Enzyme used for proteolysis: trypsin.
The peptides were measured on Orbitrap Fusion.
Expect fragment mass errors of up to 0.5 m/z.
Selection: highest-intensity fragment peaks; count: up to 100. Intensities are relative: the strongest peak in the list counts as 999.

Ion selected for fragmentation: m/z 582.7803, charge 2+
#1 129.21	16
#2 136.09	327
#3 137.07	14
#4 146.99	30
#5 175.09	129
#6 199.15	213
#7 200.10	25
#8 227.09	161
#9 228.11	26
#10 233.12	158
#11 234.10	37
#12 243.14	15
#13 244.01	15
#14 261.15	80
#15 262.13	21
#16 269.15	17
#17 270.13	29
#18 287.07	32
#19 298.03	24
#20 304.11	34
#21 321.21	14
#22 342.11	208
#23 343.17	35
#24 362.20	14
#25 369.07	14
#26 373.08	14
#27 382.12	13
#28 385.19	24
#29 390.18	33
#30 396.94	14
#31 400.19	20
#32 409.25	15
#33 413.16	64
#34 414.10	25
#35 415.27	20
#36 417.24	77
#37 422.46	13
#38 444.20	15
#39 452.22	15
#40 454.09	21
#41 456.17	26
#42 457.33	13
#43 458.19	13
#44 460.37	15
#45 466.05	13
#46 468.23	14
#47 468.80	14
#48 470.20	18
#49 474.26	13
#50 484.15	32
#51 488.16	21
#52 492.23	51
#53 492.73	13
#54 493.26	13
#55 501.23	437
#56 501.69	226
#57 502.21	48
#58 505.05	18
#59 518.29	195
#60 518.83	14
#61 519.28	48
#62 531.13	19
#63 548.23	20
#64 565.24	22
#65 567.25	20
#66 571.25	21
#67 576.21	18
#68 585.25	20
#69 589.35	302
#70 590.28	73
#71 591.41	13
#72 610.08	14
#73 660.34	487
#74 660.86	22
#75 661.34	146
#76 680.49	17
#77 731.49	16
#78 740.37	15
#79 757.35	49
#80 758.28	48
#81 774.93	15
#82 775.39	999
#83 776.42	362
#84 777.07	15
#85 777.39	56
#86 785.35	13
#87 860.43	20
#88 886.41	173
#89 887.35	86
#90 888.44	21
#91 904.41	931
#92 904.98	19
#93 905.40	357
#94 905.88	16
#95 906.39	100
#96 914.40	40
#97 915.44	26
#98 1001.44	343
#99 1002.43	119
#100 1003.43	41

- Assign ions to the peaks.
    175.09 y1
  233.12 a2
  261.15 b2
  287.07 y2-NH3
  304.11 y2
  390.18 b3
  417.24 y3
  488.16 b4-NH3
  501.69 y9 2+
  518.29 y4
  571.25 y5-H2O
  589.35 y5
  590.28 y5 isotope
  660.34 y6
  757.35 y7-H2O
  775.39 y7
  776.42 y7 isotope
  886.41 y8-H2O
  904.41 y8
  1001.44 y9
  1002.43 y9 isotope

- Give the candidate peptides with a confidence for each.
  YPEDAATLER
Probability: 0.99

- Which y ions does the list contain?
  y1, y2, y3, y4, y5, y6, y7, y8 and y9.